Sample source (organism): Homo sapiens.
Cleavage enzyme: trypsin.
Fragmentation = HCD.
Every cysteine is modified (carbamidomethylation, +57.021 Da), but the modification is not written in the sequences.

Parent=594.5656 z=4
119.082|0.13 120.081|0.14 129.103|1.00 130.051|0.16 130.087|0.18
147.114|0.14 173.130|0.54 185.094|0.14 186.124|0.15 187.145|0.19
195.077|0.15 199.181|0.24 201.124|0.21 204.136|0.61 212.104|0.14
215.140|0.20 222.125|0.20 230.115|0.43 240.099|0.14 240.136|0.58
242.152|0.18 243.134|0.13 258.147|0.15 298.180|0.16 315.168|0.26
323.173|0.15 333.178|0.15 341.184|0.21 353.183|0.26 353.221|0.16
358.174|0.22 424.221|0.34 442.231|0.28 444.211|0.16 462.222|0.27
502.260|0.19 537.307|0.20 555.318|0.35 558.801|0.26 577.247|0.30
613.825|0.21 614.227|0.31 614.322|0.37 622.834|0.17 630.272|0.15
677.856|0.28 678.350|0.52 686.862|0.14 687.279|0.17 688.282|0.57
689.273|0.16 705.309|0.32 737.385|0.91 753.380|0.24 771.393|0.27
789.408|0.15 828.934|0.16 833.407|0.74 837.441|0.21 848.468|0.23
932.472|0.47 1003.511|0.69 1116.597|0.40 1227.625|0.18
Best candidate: EKTTLESLTQQLAVKQN[Deamidated]EEGK
Confidence in the match: 98%
Molecular formula: C100H171N27O39 | Calculated mass: 2374.2227 Da | Precursor mass error: +4.4 ppm | Share of listed intensity explained: 74% | Protein match: Transcription factor SOX-5 (SOX5, P35711) | Protein positions: 497-517 | Observed mass: 2374.233 Da | Residues the ladder does not order: E1-K2, T3-E6, T9-Q10
Fragment matches: 129.103 -> y1-H2O, 130.087 -> y1-NH3, 147.114 -> y1, 173.130 -> internal-SL-CO, 186.124 -> y2-H2O, 187.145 -> internal-TL-CO, 201.124 -> internal-SL, 204.136 -> y2, 212.104 -> internal-TQ-H2O, 215.140 -> internal-TL, 230.115 -> internal-TQ, 240.136 -> b2-H2O, 242.152 -> internal-QL, 243.134 -> internal-LE, 258.147 -> b2, 315.168 -> y3-H2O, 333.178 -> y3, 341.184 -> b3-H2O, 358.174 -> internal-TQQ, 442.231 -> b4-H2O, 444.211 -> y4-H2O, 462.222 -> y4, 502.260 -> y9 2+, 555.318 -> b5-H2O, 558.801 -> y10 2+, 577.247 -> y5, 613.825 -> y11-H2O 2+, 614.322 -> y11-NH3 2+, 622.834 -> y11 2+, 688.282 -> y6-NH3, 705.309 -> y6, 737.385 -> y13 2+, 771.393 -> b7-H2O, 789.408 -> b7, 828.934 -> y15-NH3 2+, 833.407 -> y7, 837.441 -> y15 2+, 932.472 -> y8, 1003.511 -> y9, 1116.597 -> y10, 1227.625 -> y11-NH3